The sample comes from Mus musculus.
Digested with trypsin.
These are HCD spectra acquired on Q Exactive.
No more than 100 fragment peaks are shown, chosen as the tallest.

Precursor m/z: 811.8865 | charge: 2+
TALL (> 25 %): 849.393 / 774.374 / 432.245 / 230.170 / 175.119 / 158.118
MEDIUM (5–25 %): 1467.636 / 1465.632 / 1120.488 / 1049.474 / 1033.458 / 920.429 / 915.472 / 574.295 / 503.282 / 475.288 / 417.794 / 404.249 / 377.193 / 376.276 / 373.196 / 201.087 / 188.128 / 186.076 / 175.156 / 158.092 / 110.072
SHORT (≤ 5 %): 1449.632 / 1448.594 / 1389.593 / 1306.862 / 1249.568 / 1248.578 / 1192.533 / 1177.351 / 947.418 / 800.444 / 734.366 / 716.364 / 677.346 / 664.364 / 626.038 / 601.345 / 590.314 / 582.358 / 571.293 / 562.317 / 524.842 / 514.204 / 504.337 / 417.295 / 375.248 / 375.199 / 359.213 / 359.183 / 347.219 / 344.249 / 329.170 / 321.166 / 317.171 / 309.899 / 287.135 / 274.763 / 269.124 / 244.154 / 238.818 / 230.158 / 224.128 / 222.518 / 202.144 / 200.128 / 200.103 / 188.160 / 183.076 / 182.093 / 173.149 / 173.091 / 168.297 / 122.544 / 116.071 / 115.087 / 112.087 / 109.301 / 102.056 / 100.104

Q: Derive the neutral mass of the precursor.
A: A neutral mass of 1621.758 Da follows from (m/z − 1.00728) × 2.

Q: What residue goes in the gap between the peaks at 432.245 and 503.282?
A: Measured gap 71.037 versus residue mass 71.037: a match to alanine (A).

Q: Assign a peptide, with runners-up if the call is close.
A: (tmt)-W(ox)ASSGDAEAQAER - fairly high, 90%

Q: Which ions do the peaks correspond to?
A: 230.170 -> intact tag, 774.374 -> y7, 432.245 -> b1, 175.119 -> y1, 849.393 -> b6, 574.295 -> y5, 503.282 -> b2, 1120.488 -> y11, 404.249 -> a1, 1049.474 -> b8, 920.429 -> b7, 475.288 -> a2, 1033.458 -> y10, 158.092 -> y1-NH3, 590.314 -> b3, 102.056 -> Imm-E, 562.317 -> a3, 677.346 -> b4, 734.366 -> b5, 112.087 -> Imm-R-NH3, 375.199 -> y3, 716.364 -> b5-H2O, 1248.578 -> b10, 287.135 -> y2-NH3